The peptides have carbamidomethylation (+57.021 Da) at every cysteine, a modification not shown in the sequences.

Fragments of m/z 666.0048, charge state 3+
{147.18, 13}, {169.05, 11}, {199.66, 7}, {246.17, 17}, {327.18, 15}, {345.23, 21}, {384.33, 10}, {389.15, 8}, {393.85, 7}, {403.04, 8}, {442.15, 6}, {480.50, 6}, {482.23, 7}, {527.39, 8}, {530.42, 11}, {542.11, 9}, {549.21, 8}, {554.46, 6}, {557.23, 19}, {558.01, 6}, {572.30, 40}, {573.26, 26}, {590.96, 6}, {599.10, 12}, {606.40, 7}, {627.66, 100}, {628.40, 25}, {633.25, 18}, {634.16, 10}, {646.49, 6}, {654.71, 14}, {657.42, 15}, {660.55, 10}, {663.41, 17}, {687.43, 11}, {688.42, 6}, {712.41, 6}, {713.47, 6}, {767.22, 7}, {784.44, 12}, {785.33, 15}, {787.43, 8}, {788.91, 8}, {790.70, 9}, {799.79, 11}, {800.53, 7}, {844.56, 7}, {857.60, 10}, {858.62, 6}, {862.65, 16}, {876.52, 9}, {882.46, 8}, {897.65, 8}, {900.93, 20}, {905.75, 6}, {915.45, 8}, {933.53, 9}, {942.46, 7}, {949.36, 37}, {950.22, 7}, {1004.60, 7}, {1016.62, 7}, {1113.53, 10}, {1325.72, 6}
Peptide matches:
- VPSDRLNTPTDLDPNDVK: 99%
Mods: none
Formula: C84H138N24O32
Bonds covered: 11 of 17
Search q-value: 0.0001
Residues the ladder does not order: S3-D4, R5-T8, P14-D16
Fragment matches:
147.18,y1
169.05,a2
246.17,y2
554.46,y5-H2O
557.23,y10^2
572.30,y5
599.10,b11^2 or y11-H2O^2
633.25,y17^3
646.49,b12-H2O^2
687.43,y6
688.42,y6 M+1
712.41,y13-H2O^2
799.79,y14^2
800.53,y7
900.93,y16^2
915.45,y8
949.36,y17^2
1016.62,y9
1113.53,y10

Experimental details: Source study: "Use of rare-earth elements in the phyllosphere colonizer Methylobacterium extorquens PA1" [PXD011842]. Sample origin: Methylorubrum extorquens PA1. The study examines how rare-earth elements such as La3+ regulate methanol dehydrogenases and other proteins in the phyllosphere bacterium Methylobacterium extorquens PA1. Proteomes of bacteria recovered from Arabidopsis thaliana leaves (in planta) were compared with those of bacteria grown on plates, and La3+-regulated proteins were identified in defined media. Sample details: strain: PA1; material: bacterial cells; setting: in planta (Arabidopsis thaliana phyllosphere). Protease used: trypsin. Spectra were recorded on Orbitrap Fusion using HCD fragmentation. Fragment m/z values are accurate only to about 0.5.